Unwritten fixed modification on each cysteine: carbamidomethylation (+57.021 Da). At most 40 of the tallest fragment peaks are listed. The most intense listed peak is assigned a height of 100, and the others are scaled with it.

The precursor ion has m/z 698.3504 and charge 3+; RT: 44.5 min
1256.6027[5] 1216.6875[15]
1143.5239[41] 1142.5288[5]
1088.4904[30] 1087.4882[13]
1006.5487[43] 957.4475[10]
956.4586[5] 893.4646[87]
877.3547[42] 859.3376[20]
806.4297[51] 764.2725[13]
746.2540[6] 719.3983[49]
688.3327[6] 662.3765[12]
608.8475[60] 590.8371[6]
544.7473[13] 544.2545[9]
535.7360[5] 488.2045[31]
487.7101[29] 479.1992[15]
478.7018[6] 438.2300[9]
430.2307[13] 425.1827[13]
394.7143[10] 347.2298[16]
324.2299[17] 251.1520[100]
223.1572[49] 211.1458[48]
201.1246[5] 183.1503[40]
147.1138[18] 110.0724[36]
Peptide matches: {"YHM[Oxidation]DNSLPIISSGSEVSLK": "confident, 99%"}
Elemental formula: C90H145N23O32S; Monoisotopic mass: 2092.0147 Da; Precursor mass error: +7.0 ppm; Cleavages seen: 10 of 18; Source protein: SHC-transforming protein 4 (SHC4, Q6S5L8); Neutral mass: 2092.029 Da; Order not shown by the fragments: Y1-S6, S14-V16, S17-L18
Peak labels: 110.0724 [imm(H)] | 147.1138 [y1] | 183.1503 [internal LP-CO] | 201.1246 [internal SL] | 211.1458 [internal LP] | 324.2299 [internal LPI] | 347.2298 [y3] | 394.7143 [y8-H2O++] | 438.2300 [y9-H2O++] | 478.7018 [b8-H2O++] | 479.1992 [b8-NH3++] | 487.7101 [b8++] | 535.7360 [b9-NH3++] | 544.2545 [b9++] | 608.8475 [y12++] | 662.3765 [y6] | 719.3983 [y7] | 746.2540 [b6-H2O] | 764.2725 [b6] | 806.4297 [y8] | 877.3547 [b7] | 893.4646 [y9] | 1006.5487 [y10] | 1087.4882 [b9] | 1216.6875 [y12]

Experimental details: Species sampled: Homo sapiens. Cleaved with trypsin. The spectra were recorded with HCD fragmentation.